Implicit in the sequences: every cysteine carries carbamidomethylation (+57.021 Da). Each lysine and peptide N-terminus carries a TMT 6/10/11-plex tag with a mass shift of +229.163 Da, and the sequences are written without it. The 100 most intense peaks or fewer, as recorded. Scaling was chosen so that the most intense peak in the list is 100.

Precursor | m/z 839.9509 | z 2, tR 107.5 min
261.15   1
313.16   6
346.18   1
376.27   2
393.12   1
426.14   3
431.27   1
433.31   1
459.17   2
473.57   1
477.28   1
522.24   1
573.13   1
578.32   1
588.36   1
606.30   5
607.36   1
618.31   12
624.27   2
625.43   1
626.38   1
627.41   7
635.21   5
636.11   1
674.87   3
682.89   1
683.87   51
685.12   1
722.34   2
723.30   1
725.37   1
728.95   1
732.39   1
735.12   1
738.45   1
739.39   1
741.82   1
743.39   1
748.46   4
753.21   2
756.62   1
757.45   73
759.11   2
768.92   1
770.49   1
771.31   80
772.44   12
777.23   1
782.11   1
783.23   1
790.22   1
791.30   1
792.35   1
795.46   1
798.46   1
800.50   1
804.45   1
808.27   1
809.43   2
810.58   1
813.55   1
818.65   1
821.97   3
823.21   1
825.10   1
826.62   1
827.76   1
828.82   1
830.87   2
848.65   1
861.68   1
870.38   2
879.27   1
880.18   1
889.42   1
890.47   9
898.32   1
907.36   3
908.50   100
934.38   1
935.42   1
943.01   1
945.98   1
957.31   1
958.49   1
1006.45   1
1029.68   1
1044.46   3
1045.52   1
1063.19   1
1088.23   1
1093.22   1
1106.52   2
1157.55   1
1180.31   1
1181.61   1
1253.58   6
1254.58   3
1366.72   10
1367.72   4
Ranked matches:
#1 YEISSVPTFLFF 0.99
PTMs: only the fixed ones | Formula: C81[13C]4H120N13[15N]O21 | Theoretical neutral mass: 1677.8857 Da | Matched intensity: 55% | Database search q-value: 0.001 | Source protein: Glutaredoxin-3 (GLRX3, O76003) | Neutral mass: 1677.887 Da | Termini: one end was not made by the enzyme | Order taken from the database: Y1-I3, P7-T8
Fragment annotation: 313.16 y2+, 426.14 y3+, 618.31 b3-NH3+, 635.21 b3+, 636.11 b3+ M+1, 722.34 b4+, 723.30 b4+ M+1, 771.31 y6+, 772.44 y6+ M+1, 809.43 b5+, 810.58 b5+ M+1, 830.87 precursor-H2O++, 890.47 b6-H2O+, 908.50 b6+, 1044.46 y9+, 1045.52 y9+ M+1, 1106.52 b8+, 1253.58 b9+, 1254.58 b9+ M+1, 1366.72 b10+, 1367.72 b10+ M+1

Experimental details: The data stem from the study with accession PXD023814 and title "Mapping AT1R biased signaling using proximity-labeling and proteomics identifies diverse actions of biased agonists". organism=Homo sapiens. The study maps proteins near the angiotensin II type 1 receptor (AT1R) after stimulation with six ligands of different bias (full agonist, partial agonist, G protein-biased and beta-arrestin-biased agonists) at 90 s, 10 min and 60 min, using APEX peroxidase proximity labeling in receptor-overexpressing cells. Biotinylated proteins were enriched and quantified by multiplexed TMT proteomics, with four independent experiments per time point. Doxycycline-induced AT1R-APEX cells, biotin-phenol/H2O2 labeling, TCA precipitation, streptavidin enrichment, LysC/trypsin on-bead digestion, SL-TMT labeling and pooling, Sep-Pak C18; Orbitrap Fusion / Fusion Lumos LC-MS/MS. Conditions of this sample: material: cells (streptavidin-enriched proximity-labeled proteins); genotype: doxycycline-inducible AT1R-APEX overexpression; extract: biotin-streptavidin enrichment; method: TMT multiplexed labeling, Orbitrap. The protein sample was treated with trypsin for digestion. Fragmented by CID. MS2 resolution: low (0.5 m/z tolerance).